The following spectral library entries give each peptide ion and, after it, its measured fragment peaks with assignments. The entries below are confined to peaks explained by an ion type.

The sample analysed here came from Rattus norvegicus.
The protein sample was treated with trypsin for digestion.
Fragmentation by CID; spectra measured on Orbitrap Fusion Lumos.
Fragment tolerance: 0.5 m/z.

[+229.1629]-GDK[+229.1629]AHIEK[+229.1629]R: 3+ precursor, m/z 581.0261
* 175.11 Th, 5 "y1"
* 266.66 Th, 22 "y2(2+)"
* 402.21 Th, 36 "b2"
* 403.15 Th, 4 "b2 M+1"
* 447.34 Th, 85 "y7(3+) or y5-H2O(2+)"
* 456.42 Th, 6 "y5(2+)"
* 484.40 Th, 16 "b5(2+)"
* 491.93 Th, 4 "y6(2+)"
* 532.40 Th, 20 "y2"
* 533.42 Th, 3 "y2 M+1"
* 540.94 Th, 11 "b6(2+)"
* 575.16 Th, 100 "p-H2O(3+)"
* 605.54 Th, 22 "b7(2+)"
* 670.54 Th, 77 "y7(2+)"
* 756.51 Th, 17 "y4-H2O"
* 757.38 Th, 4 "y4-H2O M+1"
* 759.45 Th, 5 "b3"
* 760.51 Th, 3 "b3 M+1"
* 774.60 Th, 8 "y4"
* 775.62 Th, 3 "y4 M+1"
* 783.83 Th, 58 "b8(2+)"
* 911.56 Th, 4 "y5"
* 1209.72 Th, 13 "b7"
Reliability: confident, 99%

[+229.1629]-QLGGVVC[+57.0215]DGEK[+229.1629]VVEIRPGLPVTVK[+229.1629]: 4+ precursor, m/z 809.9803
* 376.25 Th, 5 "y1"
* 471.24 Th, 3 "b2"
* 475.31 Th, 2 "y2"
* 585.31 Th, 2 "b4"
* 655.19 Th, 54 "y10(2+)"
* 665.25 Th, 12 "y14(3+)"
* 684.43 Th, 4 "b5"
* 685.42 Th, 2 "b5 M+1"
* 727.48 Th, 100 "y16(3+)"
* 733.73 Th, 8 "b16(3+)"
* 772.61 Th, 10 "y5"
* 773.48 Th, 3 "y5 M+1"
* 783.46 Th, 5 "b6"
* 784.32 Th, 2 "b6 M+1"
* 943.39 Th, 4 "b7"
* 960.97 Th, 17 "y23(3+)"
* 965.27 Th, 33 "b14(2+)"
* 1039.71 Th, 5 "y8"
* 1040.77 Th, 3 "y8 M+1"
* 1058.60 Th, 20 "b8"
* 1059.54 Th, 12 "b8 M+1"
Reliability: confident, 99%

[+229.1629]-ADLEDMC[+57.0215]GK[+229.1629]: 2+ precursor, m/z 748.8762
* 301.18 Th, 15 "b1"
* 376.33 Th, 11 "y1"
* 416.22 Th, 63 "b2"
* 417.28 Th, 22 "b2 M+1"
* 433.37 Th, 16 "y2"
* 529.38 Th, 15 "b3"
* 530.35 Th, 5 "b3 M+1"
* 593.28 Th, 32 "y3"
* 594.24 Th, 12 "y3 M+1"
* 658.43 Th, 27 "b4"
* 724.33 Th, 88 "y4"
* 773.35 Th, 100 "b5"
* 839.35 Th, 20 "y5"
* 904.41 Th, 9 "b6"
* 951.45 Th, 6 "y6-NH3"
* 968.48 Th, 20 "y6"
* 969.39 Th, 14 "y6 M+1"
* 1064.57 Th, 10 "b7 or y7-NH3"
* 1081.59 Th, 42 "y7"
* 1121.48 Th, 6 "b8"
* 1179.60 Th, 5 "y8-NH3"
* 1196.54 Th, 10 "y8"
Reliability: confident, 99%

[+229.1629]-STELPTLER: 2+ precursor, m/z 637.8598
* 289.20 Th, 5 "a1"
* 317.16 Th, 7 "b1"
* 418.28 Th, 7 "b2"
* 519.21 Th, 6 "a3"
* 547.27 Th, 83 "b3"
* 598.31 Th, 15 "y5-NH3"
* 615.27 Th, 36 "y5"
* 628.90 Th, 100 "p-H2O(2+)"
* 660.31 Th, 76 "b4"
* 711.35 Th, 3 "y6-NH3"
* 728.36 Th, 64 "y6"
* 729.34 Th, 3 "y6 M+1"
* 840.51 Th, 12 "b6-H2O or y7-NH3"
* 857.42 Th, 12 "y7"
* 858.49 Th, 24 "b6"
* 859.38 Th, 5 "b6 M+1"
* 943.55 Th, 3 "a7"
* 953.51 Th, 8 "b7-H2O"
* 958.49 Th, 26 "y8"
* 971.53 Th, 20 "b7"
* 1100.60 Th, 64 "b8"
Reliability: confident, 99%

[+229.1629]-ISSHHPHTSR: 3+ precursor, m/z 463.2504
* 290.19 Th, 8 "y5-H2O(2+)"
* 299.20 Th, 23 "y5(2+)"
* 363.18 Th, 6 "y3"
* 367.76 Th, 14 "y6(2+)"
* 396.33 Th, 43 "b5(2+)"
* 427.21 Th, 16 "y7-H2O(2+)"
* 430.17 Th, 7 "b2"
* 445.00 Th, 100 "b6(2+)"
* 457.26 Th, 49 "p-H2O(3+)"
* 500.19 Th, 8 "y4"
* 501.19 Th, 2 "y4 M+1"
* 597.29 Th, 89 "y5"
* 598.19 Th, 17 "y5 M+1"
* 654.27 Th, 58 "b4"
* 655.32 Th, 8 "b4 M+1"
* 791.50 Th, 11 "b5"
* 792.33 Th, 2 "b5 M+1"
Reliability: confident, 99%